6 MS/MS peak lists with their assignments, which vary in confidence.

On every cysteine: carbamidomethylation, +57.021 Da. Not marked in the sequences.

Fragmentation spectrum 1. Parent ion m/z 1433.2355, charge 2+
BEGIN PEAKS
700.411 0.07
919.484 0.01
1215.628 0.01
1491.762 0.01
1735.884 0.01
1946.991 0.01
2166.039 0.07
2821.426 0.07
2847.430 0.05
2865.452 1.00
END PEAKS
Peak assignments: 700.411 -> y(7), 1491.762 -> y(14), 1735.884 -> y(16) +PF, 1946.991 -> y(18) +PN, 919.484 -> b(8), 2166.039 -> b(19), 2865.452 -> precursor
First choice: TVGMVFQRPNPFPTMSIFDNVAAGLR (prob. 60%)

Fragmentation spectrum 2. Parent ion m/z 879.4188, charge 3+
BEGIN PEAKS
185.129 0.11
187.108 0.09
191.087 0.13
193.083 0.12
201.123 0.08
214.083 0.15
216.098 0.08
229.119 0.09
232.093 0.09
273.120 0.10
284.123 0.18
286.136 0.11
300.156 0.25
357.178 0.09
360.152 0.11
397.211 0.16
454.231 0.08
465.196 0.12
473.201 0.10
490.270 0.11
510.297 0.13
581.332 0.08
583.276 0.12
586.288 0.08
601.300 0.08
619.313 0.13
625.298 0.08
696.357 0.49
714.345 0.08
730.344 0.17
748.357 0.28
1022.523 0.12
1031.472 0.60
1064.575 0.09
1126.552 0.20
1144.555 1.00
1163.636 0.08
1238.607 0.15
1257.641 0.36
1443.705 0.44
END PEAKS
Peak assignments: 193.083 -> y(2) +SS, 465.196 -> y(6), 490.270 -> b(5), 619.313 -> b(6) +E, 748.357 -> b(7) +E, 1031.472 -> b(10) +PAD, 1144.555 -> b(11) +L, 1257.641 -> b(12) +I, 1443.705 -> b(14) +AD, 232.093 -> y(3)-H2O, 360.152 -> y(5)-H2O, 601.300 -> b(6)-H2O, 730.344 -> b(7)-H2O, 1126.552 -> b(11)-H2O, 185.129 -> internal-IA, 187.108 -> internal-SV, 201.123 -> internal-VE-CO, 216.098 -> internal-ASG, 229.119 -> internal-VE, 273.120 -> internal-SGAG, 284.123 -> internal-PAD, 300.156 -> internal-ADL, 357.178 -> internal-GALD, 397.211 -> internal-PADL, 510.297 -> internal-PADLI, 581.332 -> internal-PADLIA
First choice: FSVGVEEPADLIADVMGALDAASGAGSS (prob. 90%)
Error: +0.9 ppm | Bonds covered: 9 of 27

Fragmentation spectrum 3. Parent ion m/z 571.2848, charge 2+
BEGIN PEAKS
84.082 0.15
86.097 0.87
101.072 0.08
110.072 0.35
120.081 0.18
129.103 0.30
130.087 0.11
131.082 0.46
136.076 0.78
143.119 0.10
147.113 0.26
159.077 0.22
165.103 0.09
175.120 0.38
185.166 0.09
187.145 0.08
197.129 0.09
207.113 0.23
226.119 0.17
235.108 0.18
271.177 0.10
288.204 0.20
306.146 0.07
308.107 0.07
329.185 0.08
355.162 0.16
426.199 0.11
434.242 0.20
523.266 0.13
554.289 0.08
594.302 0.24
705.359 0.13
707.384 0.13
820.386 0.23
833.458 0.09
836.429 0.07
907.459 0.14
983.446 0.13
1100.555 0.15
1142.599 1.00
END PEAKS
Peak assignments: 175.120 -> y(1) +R, 523.266 -> y(5), 594.302 -> y(6) +A, 707.384 -> y(7) +I, 836.429 -> y(8) +E, 907.459 -> y(9) +A, 235.108 -> b(2) +AY, 306.146 -> b(3) +A, 207.113 -> a(2), 86.097 -> imm. L/I, 136.076 -> imm. Y
First choice: AYAEIAGYAGR (prob. 99%)
Error: -1.2 ppm | Bonds covered: 6 of 10

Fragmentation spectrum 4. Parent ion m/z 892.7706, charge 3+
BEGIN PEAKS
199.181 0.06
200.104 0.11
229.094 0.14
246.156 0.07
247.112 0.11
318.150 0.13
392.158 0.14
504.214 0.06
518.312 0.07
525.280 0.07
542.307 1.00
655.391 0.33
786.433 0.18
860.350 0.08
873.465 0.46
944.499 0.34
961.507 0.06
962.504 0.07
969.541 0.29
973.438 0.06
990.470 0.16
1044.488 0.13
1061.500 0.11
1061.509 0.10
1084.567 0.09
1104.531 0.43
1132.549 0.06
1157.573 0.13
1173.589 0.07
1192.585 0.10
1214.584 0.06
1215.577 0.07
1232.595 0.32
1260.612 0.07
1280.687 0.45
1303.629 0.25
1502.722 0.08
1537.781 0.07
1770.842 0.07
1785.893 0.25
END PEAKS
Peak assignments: 246.156 -> y(2) +AR, 542.307 -> y(5) +PAQ, 655.391 -> y(6) +L, 786.433 -> y(7) +M, 873.465 -> y(8) +S, 944.499 -> y(9) +A, 1104.531 -> y(10) +C, 1232.595 -> y(11) +Q, 1303.629 -> y(12) +A, 1502.722 -> y(14) +AQ, 229.094 -> b(2) +NN, 392.158 -> b(3) +Y, 990.470 -> b(9), 1061.500 -> b(10) +A, 525.280 -> y(5)-NH3, 1214.584 -> y(11)-H2O, 1215.577 -> y(11)-NH3, 860.350 -> b(8)-NH3, 973.438 -> b(9)-NH3, 1044.488 -> b(10)-NH3, 1157.573 -> b(11)-NH3, 200.104 -> internal-AQ
First choice: NNYAQNTALALAQAQCASMLPAQAR (prob. 99%)
Error: -0.3 ppm | Bonds covered: 14 of 24

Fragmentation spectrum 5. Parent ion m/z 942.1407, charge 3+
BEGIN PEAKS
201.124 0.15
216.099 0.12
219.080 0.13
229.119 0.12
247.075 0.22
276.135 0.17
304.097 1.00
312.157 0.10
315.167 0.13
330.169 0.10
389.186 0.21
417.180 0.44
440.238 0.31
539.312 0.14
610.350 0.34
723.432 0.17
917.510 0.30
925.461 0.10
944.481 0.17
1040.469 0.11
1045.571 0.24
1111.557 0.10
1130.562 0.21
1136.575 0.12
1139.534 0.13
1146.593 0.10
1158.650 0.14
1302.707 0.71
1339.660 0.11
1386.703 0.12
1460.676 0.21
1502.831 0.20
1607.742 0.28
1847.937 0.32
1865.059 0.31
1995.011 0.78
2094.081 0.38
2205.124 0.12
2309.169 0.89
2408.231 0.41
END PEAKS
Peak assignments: 440.238 -> y(4), 539.312 -> y(5) +V, 610.350 -> y(6) +A, 723.432 -> y(7) +I, 917.510 -> y(9) +GH, 1045.571 -> y(10) +Q, 1158.650 -> y(11) +L, 1302.707 -> y(13) +GS, 1502.831 -> y(15) +SL, 1847.937 -> y(18) +DET, 1995.011 -> y(19) +F, 2094.081 -> y(20) +V, 1111.557 -> y(21)²⁺ +Q, 2309.169 -> y(22) +S, 2408.231 -> y(23) +V, 247.075 -> b(2) +DM, 304.097 -> b(3) +G, 417.180 -> b(4) +L, 2205.124 -> y(21)-NH3, 219.080 -> a(2), 389.186 -> a(4), 201.124 -> internal-SL, 216.099 -> internal-SQ, 315.167 -> internal-VSQ
First choice: DMGLVSQVFDETSLGSLQGHIAVGHAR (prob. 99%)
Error: +1.0 ppm | Bonds covered: 17 of 26

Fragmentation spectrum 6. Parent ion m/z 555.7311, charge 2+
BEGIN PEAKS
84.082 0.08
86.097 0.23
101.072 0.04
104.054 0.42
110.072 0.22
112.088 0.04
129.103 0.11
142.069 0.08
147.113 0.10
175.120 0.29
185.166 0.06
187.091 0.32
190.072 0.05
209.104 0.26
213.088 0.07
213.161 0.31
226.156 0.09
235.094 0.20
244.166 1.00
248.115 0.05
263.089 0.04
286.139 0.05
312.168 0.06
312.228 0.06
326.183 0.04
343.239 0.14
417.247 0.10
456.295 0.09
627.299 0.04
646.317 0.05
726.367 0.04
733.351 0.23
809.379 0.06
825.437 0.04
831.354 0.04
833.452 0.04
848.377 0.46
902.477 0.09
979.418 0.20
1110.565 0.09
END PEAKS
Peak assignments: 175.120 -> y(1) +R, 417.247 -> y(3) +LE, 646.317 -> y(5) +ND, 733.351 -> y(6) +S, 848.377 -> y(7) +D, 979.418 -> y(8) +M, 263.089 -> b(2) +MM, 831.354 -> y(7)-NH3, 235.094 -> a(2), 86.097 -> imm. L/I, 104.054 -> imm. M, 112.088 -> imm. R-NH3
First choice: MMDSNDLER (prob. 99%)
Error: -0.4 ppm | Bonds covered: 6 of 8

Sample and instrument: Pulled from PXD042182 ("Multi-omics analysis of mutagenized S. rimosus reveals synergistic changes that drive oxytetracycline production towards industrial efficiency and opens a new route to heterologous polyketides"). Sampled organism(s): Streptomyces rimosus subsp. rimosus. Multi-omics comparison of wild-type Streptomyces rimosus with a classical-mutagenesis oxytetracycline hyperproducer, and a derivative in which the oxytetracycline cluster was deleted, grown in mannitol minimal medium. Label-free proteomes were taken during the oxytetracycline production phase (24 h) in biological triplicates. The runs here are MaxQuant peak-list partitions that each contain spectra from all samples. Digestion of the proteins employed trypsin. The instrument in this experiment was Q Exactive HF. These are deconvoluted peaks, so an ion of higher charge, the precursor included, can appear at its 1+ m/z.